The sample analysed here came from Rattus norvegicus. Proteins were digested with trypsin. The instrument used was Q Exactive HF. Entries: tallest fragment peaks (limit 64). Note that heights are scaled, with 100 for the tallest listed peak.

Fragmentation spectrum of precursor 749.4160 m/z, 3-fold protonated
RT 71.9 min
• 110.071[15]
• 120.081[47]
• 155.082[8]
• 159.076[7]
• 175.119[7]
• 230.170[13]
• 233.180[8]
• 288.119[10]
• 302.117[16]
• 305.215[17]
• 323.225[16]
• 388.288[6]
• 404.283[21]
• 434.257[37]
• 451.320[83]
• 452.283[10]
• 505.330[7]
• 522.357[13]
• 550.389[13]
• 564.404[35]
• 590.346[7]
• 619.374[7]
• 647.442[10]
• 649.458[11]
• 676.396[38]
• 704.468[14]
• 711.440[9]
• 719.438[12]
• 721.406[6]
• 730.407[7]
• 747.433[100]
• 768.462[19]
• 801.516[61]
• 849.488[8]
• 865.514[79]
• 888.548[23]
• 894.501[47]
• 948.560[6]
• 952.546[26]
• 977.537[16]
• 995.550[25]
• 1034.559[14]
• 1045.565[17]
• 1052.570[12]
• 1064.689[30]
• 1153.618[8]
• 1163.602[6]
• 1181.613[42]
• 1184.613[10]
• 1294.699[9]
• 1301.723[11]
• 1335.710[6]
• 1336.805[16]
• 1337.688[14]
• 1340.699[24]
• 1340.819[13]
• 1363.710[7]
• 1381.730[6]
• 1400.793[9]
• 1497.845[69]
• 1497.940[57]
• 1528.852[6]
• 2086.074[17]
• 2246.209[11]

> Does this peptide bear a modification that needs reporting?
Yes: a TMTpro tag on the N-terminus, oxidation on M14 and a TMTpro tag on K16.

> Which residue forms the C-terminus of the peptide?
It is lysine (K).

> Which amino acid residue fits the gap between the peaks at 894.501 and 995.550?
Observed 101.049, residue mass 101.048, matched to threonine (T).

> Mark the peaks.
451.320 is y1, 564.404 is y2, 711.440 is y3, 768.462 is y4, 865.514 is y5, 952.546 is y6, 404.283 is b1, 505.330 is b2, 619.374 is b3, 676.396 is b4, 747.433 is b5, 894.501 is b6, 995.550 is b7, 1052.570 is b8, 1181.613 is b9, 1294.699 is b10, 1381.730 is b11, 647.442 is y3-CH4SO, 704.468 is y4-CH4SO, 801.516 is y5-CH4SO, 888.548 is y6-CH4SO, 1335.710 is y10-NH3, 730.407 is b5-NH3, 977.537 is b7-H2O, 1034.559 is b8-H2O, 1163.602 is b9-H2O, 1363.710 is b11-H2O, 719.438 is a5, 1153.618 is a9, 155.082 is int(PG), 159.076 is int(TG), 288.119 is int(TGE), 302.117 is int(PGM(+15.99)), 120.081 is imm F, 305.215 is intact tag

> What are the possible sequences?
(+304.21)-VTNGAFTGEISPGM(+15.99)IK(+304.21)
Estimated probability: 0.99

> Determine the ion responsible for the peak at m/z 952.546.
mz=952.546; ion=y6; description=the last 6 residues (SPGMIK), charge 1+

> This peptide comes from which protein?
Triosephosphate isomerase (Tpi1, P48500), residues 70 to 85; number of other genes with the same peptide: 3.

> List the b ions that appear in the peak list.
b1, b2, b3, b4, b5, b6, b7, b8, b9, b10 and b11.

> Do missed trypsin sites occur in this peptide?
None.